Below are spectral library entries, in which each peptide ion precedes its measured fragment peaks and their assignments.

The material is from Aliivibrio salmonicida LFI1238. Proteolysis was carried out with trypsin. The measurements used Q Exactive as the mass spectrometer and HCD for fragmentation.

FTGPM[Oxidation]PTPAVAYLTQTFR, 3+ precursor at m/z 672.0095
141.102:54 <internal PA-CO>
143.118:75 <internal AV-CO>
158.092:52 <y1-NH3>
169.097:99 <internal PA>
171.113:128 <internal AV>
175.119:258 <y1>
176.107:61
181.097:46
185.165:105
187.144:46 <internal LT-CO>
207.113:157 <internal AY-CO>
213.160:44
215.139:74 <internal LT>
221.128:95 <a2>
230.113:83 <internal TQ>
235.108:101 <internal AY>
245.095:109 <internal PM[Oxidation]>
249.123:89 <b2>
249.160:132 <internal YL-CO>
262.118:56
268.165:74 <internal PAV>
270.181:48
277.154:46 <internal YL>
302.116:58 <internal GPM[Oxidation]>
322.187:143 <y2>
365.665:50
374.670:44
403.165:70 <internal TGPM[Oxidation]>
406.208:55 <y3-NH3>
423.235:210 <y3>
458.715:65
500.216:44
508.249:47
533.283:51 <y4-H2O>
534.265:61 <y4-NH3>
550.233:102 <b5>
551.294:308 <y4>
602.329:43
608.316:64
634.330:50 <y5-H2O>
635.315:43 <y5-NH3>
652.341:999 <y5>
714.901:115
730.323:113 <b7-H2O>
747.414:82 <y6-H2O>
748.332:81 <b7>
765.424:565 <y6>
852.423:46 <b9-CH4SO>
853.488:44
898.412:153 <b9-H2O>
910.482:109 <y7-H2O>
916.423:292 <b9>
923.498:157
928.488:503 <y7>
981.516:49 <y8-H2O>
997.479:62 <b10-H2O>
999.526:333 <y8>
1015.491:111 <b10>
1022.532:59 <b11-CH4SO>
1032.032:65
1068.518:78 <b11-H2O>
1086.528:173 <b11>
1098.595:64 <y9>
1266.687:58 <y11>
Conf.: 0.99

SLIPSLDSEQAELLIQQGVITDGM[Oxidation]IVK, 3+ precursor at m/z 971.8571
201.123:999 <b2>
227.175:89 <internal LI>
239.114:136
240.098:215
242.150:252 <internal IQ>
246.181:151 <y2>
257.124:210 <internal QQ>
269.186:135
280.165:123 <internal IPS-H2O>
297.119:144
298.176:110 <internal IPS>
314.146:130 <internal QQG>
314.171:86 <internal AEL>
314.207:284 <b3>
350.135:100
359.266:103 <y3>
368.192:138
370.209:90 <internal IQQ>
381.213:89
396.186:117
413.202:394 <internal PSLD>
499.324:226 <y5-CH4SO>
534.222:88
535.755:91
563.323:467 <y5>
611.269:106
614.352:135 <y6-CH4SO>
629.277:147 <internal PSLDSE>
643.843:131 <y12-H2O++>
678.349:213 <y6>
715.398:308 <y7-CH4SO>
757.335:263
773.329:131
779.396:536 <y7>
805.403:151
810.363:85
828.371:210
828.482:299 <y8-CH4SO>
886.415:98
892.480:561 <y8>
927.550:109 <y9-CH4SO>
946.482:101
957.416:479
984.572:389 <y10-CH4SO>
991.551:166 <y9>
1048.570:591 <y10>
1052.483:123
1070.499:617
1095.607:110
1112.635:119 <y11-CH4SO>
1159.605:165 <y11-NH3>
1165.571:103
1176.628:213 <y11>
1183.583:458
1223.662:117
1240.688:86 <y12-CH4SO>
1270.615:197 <b12>
1287.664:221 <y12-NH3>
1296.674:186
1304.692:179 <y12>
1365.695:85 <b13-H2O>
1366.687:92 <b13-H2O isotope>
1383.703:161 <b13>
1417.768:161 <y13>
Conf.: 0.99

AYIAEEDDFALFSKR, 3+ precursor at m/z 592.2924
129.102:67
130.065:67
132.081:42
136.076:851 <Imm-Y>
155.081:48
157.133:150 <internal IA-CO>
159.092:171
170.060:112
173.092:185 <internal AE-CO>
175.119:244 <y1>
185.128:168 <internal IA>
187.086:36
200.143:76
201.087:252 <internal AE>
207.113:999 <a2>
219.113:35 <internal FA>
231.097:36 <internal EE-CO>
235.107:552 <b2>
241.082:77 <internal EE-H2O>
249.160:85
251.150:82
255.149:217
259.092:43 <internal EE>
272.175:264
300.171:44
303.214:48 <y2>
314.171:38 <internal IAE>
330.129:55 <internal AEE>
342.093:46 <internal EDD-H2O>
348.191:93 <b3>
355.070:50
356.108:45
360.103:37 <internal EDD>
380.191:48
390.245:190 <y3>
434.755:41 <y7++>
471.136:57
492.270:41 <y8++>
537.314:310 <y4>
539.239:84
549.783:67 <y9++>
576.313:42
605.297:45 <y10-H2O++>
610.276:194
614.304:85 <y10++>
650.398:255 <y5>
669.819:84 <y11-H2O++>
675.381:47
678.825:106 <y11++>
693.392:44
714.343:206 <y12++>
721.435:305 <y6>
723.359:87
770.885:63 <y13++>
819.435:143
824.406:53
868.502:196 <y7>
883.433:139
932.524:39
983.531:118 <y8>
996.517:38
1098.559:182 <y9>
1227.601:146 <y10>
1356.644:48 <y11>
Conf.: 0.99

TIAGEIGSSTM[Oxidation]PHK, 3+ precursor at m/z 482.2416
101.071:140 <internal AG-CO>
102.055:107 <Imm-E>
110.072:75 <Imm-H>
120.081:28
129.066:158 <internal AG>
129.102:397 <y1-H2O>
130.050:23
130.086:42 <y1-NH3>
136.076:25
141.102:20
142.123:53
143.118:57 <internal IG-CO>
147.113:78 <y1>
159.076:23 <internal GE-CO>
166.061:16
169.097:33
169.133:26
171.113:15 <internal IG>
175.119:25
186.124:54
187.071:72 <internal GE>
187.144:999 <a2>
197.128:56 <b2-H2O>
198.124:20
200.139:14
215.139:174 <b2>
226.118:69
230.113:25
233.128:74
234.144:47
235.119:46 <internal PH>
243.134:27 <internal EI>
258.108:254 <internal AGE>
261.123:65
284.171:22 <y2>
300.155:22 <internal GEI>
305.168:15
315.129:19
325.187:20 <b4-H2O>
332.160:43
340.198:19
343.197:29 <b4>
363.213:21 <y3-H2O>
371.192:19 <internal IAGE>
381.224:96 <y3>
430.699:17 <y8++>
451.230:48
487.242:26 <y9++>
583.328:15
606.308:14
629.308:18 <y5>
630.846:15
652.341:20 <y6-CH4SO>
716.340:32 <y6>
739.373:19 <y7-CH4SO>
778.384:17
788.489:17
796.394:95 <y8-CH4SO>
803.371:38 <y7>
842.380:22 <y8-H2O>
860.392:161 <y8>
929.529:32
973.479:23 <y9>
1000.566:21
Conf.: 0.99